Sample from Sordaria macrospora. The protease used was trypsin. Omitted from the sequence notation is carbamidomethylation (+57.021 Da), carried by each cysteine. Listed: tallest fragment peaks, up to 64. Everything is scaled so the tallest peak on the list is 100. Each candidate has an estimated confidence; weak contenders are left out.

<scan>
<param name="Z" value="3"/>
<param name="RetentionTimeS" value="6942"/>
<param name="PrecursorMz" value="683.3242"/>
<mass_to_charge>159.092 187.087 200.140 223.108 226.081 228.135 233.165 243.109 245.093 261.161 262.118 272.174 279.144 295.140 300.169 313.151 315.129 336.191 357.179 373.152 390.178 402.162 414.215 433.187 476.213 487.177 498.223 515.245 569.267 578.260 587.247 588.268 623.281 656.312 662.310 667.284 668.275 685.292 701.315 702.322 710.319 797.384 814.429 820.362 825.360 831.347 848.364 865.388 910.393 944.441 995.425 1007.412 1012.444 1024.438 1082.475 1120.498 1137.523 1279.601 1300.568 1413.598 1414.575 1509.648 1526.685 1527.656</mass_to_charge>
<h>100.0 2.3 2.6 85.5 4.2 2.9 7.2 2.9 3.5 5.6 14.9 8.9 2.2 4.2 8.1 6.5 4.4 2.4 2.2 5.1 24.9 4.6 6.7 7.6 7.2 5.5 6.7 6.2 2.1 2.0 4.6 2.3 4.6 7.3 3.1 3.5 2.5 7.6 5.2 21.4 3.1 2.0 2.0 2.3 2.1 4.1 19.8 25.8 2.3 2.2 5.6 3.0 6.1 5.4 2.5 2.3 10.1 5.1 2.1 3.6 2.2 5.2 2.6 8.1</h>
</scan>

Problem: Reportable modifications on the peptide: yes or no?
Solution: Negative.

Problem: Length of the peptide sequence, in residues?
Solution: It has 17 residues.

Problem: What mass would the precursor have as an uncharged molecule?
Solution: 2046.951 Da. Working: subtract the proton mass 1.00728 from the m/z, then multiply by 3.

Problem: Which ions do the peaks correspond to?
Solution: 159.092 -> W immonium; 223.108 -> y(2); 865.388 -> b(7); 390.178 -> b(3); 702.322 -> b(6); 848.364 -> b(7)-17; 262.118 -> b(2); 272.174 -> LW-28 internal; 300.169 -> LW internal; 685.292 -> b(6)-17; 233.165 -> IF-28 internal; 476.213 -> PTNY internal; 414.215 -> NLW internal; 313.151 -> PTN internal; 1012.444 -> b(8); 261.161 -> IF internal; 995.425 -> b(8)-17; 1509.648 -> b(13)-17; 373.152 -> b(3)-17; 402.162 -> SAEN internal; 623.281 -> PTNYF internal; 315.129 -> AEN internal; 295.140 -> PTN-18 internal; 1413.598 -> b(12); 245.093 -> b(2)-17; 228.135 -> NL internal; 243.109 -> NQ internal; 1526.685 -> b(13); 200.140 -> NL-28 internal; 1082.475 -> b(9)-17; 336.191 -> y(3); 588.268 -> b(5); 357.179 -> ENL internal

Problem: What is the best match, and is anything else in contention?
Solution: FNQPTNYFSAENLWIFG
Match confidence: very high, 99%

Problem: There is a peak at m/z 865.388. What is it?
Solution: The peak at m/z 865.388 belongs to b(7), i.e. the first 7 residues (FNQPTNY), charge 1+.